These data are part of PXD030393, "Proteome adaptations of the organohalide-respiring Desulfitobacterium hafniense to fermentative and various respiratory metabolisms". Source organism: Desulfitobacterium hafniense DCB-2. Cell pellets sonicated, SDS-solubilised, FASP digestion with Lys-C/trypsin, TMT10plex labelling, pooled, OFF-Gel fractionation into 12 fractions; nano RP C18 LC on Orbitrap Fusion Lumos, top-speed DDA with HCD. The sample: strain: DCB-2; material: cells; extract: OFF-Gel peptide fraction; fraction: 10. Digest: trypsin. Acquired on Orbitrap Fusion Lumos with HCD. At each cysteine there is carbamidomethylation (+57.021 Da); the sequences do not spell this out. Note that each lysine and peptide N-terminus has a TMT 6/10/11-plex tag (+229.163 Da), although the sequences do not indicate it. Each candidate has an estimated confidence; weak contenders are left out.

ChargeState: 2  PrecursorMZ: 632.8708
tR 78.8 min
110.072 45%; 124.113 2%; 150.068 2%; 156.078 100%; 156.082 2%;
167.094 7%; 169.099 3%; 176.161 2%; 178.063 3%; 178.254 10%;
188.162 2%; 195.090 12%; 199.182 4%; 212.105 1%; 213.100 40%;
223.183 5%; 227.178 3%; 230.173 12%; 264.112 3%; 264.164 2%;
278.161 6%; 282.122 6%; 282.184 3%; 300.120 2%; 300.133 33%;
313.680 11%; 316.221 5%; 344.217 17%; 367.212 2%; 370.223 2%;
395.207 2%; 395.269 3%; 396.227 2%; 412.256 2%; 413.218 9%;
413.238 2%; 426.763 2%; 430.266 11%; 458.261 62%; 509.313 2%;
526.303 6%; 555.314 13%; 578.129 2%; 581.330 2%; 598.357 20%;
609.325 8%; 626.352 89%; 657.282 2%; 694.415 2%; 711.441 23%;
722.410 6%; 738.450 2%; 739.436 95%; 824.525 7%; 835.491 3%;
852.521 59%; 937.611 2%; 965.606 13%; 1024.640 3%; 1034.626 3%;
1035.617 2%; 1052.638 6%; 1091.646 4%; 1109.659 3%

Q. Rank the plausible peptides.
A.
- NNPAILISGH	99%

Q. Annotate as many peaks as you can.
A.
imm(H): 110.072
y1: 156.078
int. PA: 169.099
y2-18: 195.090
int. IL-28: 199.182
int. NP: 212.105
y2: 213.100
int. IL: 227.178
whole tag: 230.173
y3-18: 282.122
int. PAI: 282.184
y3: 300.133
a1: 316.221
b1: 344.217
y4-18: 395.207
int. PAIL: 395.269
int. NPAI: 396.227
y4: 413.218
a2: 430.266
b2: 458.261
y5: 526.303
b3: 555.314
a4: 598.357
b4-17: 609.325
b4: 626.352
a5: 711.441
b5-17: 722.410
b5: 739.436
a6: 824.525
b6-17: 835.491
b6: 852.521
a7: 937.611
b7: 965.606
a8: 1024.640
b8-18: 1034.626
b8-17: 1035.617
b8: 1052.638
b9-18: 1091.646
b9: 1109.659

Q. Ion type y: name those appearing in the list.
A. y1, y2, y3, y4 and y5.